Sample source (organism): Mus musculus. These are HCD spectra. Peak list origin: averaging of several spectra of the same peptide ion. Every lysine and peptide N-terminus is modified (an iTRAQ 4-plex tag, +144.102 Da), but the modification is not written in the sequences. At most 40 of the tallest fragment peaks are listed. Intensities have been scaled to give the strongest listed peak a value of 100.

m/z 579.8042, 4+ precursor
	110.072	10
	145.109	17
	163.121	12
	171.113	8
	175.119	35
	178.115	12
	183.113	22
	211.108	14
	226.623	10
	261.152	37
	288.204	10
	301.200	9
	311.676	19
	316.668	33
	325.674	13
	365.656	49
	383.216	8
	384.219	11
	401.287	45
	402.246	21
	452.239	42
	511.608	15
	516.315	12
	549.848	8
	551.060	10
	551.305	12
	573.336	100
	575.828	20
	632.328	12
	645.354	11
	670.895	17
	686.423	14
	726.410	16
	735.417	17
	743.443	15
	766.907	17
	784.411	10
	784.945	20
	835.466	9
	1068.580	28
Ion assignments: 110.072 (immonium H); 145.109 (whole tag); 171.113 (internal GL); 175.119 (y1); 226.623 (b3-H3PO4²⁺); 288.204 (y2); 325.674 (b5-H3PO4²⁺); 365.656 (b5-H2O²⁺); 383.216 (b2); 401.287 (y3); 402.246 (internal EK); 452.239 (b3-H3PO4); 516.315 (y4); 573.336 (y5); 575.828 (b8-H3PO4²⁺); 670.895 (y11²⁺); 686.423 (y6); 726.410 (y7-NH3); 735.417 (y12²⁺); 743.443 (y7); 766.907 (b12-H3PO4²⁺); 784.945 (y13²⁺); 835.466 (y14²⁺); 1068.580 (y10)
Candidate peptides:
1. THS[+79.9663]PTVEKPNNGLGDIIR | high, 90%
2. T[+79.9663]HSPTVEKPNNGLGDIIR | very low, 10%
Theoretical neutral mass: 2315.1878 Da | Backbone bonds with an ion: 13 of 17 | Protein's organism: Mus musculus | Stretches of unproven order: T1-H2, S3-P4, P9-N11